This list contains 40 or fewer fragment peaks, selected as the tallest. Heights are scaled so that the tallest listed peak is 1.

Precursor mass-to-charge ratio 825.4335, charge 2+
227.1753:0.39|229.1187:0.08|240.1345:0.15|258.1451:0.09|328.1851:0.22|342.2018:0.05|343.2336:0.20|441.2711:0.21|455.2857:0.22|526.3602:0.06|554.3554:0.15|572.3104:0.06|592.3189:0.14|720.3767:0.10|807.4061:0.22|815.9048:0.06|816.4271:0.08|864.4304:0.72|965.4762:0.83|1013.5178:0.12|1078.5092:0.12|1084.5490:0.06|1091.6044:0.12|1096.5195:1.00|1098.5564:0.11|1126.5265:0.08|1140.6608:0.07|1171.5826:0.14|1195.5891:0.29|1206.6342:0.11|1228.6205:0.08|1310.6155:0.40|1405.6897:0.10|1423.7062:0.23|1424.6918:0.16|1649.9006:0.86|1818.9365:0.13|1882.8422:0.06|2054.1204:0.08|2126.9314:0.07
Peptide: LILDVMTGSQGNFVR, probability 99%
Molecular formula: C72H120N20O22S | Calculated mass: 1648.8607 Da | Precursor mass error: -5.0 ppm | Share of listed intensity explained: 68% | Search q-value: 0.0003 | Observed mass: 1648.852 Da
Annotated peaks: {"b2": 227.1753, "internal-LD": 229.1187, "internal-LDV": 328.1851, "internal-ILD": 342.2018, "internal-ILDV": 441.2711, "b4": 455.2857, "a5": 526.3602, "b5": 554.3554, "y5": 592.3189, "y6": 720.3767, "y7": 807.4061, "p-H2O++": 816.4271, "y8": 864.4304, "y9": 965.4762, "y10-H2O": 1078.5092, "y10": 1096.5195, "b11-NH3": 1098.5564, "y11": 1195.5891, "y12": 1310.6155, "y13-H2O": 1405.6897, "y13": 1423.7062}

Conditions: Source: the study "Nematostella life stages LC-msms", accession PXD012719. The sample was prepared from Nematostella vectensis. Digestion of the proteins employed trypsin. Measurements were performed with Q Exactive as the instrument. The peak lists were processed by MaxQuant, which moves fragments of known charge to their 1+ m/z.